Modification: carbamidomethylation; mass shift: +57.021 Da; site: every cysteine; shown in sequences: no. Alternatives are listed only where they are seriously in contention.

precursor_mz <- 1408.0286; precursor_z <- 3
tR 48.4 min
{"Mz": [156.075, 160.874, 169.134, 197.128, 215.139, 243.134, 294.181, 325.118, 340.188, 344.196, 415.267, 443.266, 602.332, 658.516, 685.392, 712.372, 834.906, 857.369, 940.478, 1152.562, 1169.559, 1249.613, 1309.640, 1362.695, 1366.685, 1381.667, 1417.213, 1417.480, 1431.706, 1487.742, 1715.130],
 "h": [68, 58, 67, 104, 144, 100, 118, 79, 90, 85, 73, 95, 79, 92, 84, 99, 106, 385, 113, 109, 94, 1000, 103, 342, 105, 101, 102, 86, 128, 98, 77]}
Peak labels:
- 294.181: y(2) +FK
- 197.128: y(3)^2+ +V
- 712.372: y(6) +GFD
- 940.478: y(8) +VE
- 1152.562: y(10) +PD
- 1249.613: y(11) +P
- 1362.695: y(12) +L
- 243.134: b(2) +IE
- 340.188: b(3) +P
- 685.392: b(6) +VFV
- 215.139: a(2)
- 344.196: int PVF
- 443.266: int PVFV
Candidates, best first:
1. IEPVFVANVAHFNIAADQIEDDGTGHVLPPDVEGFDVFK 0.90
PTMs: none
Elemental formula: C193H285N47O60
Calculated mass: 4221.0695 Da
Precursor error: -1.3 ppm
Cleavages seen: 10 of 38
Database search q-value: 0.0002
Protein match: Hypothetical lipoprotein (Fjoh_2215, A5FHS4)
Precursor neutral mass: 4221.064 Da
Order taken from the database: I1-E2, V4-V6, A7-V27, P30-D31, V32-E33, G34-D36, F38-K39

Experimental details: Origin (species): Flavobacterium johnsoniae UW101. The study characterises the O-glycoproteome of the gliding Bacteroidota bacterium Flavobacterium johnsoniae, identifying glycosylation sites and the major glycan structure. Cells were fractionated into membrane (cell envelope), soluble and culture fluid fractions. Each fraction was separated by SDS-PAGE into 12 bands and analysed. Experimental condition: strain: UW101; extract: SDS-PAGE gel bands, trypsin digest. Digestion enzyme: trypsin. The mass spectrometer was Orbitrap Fusion Lumos.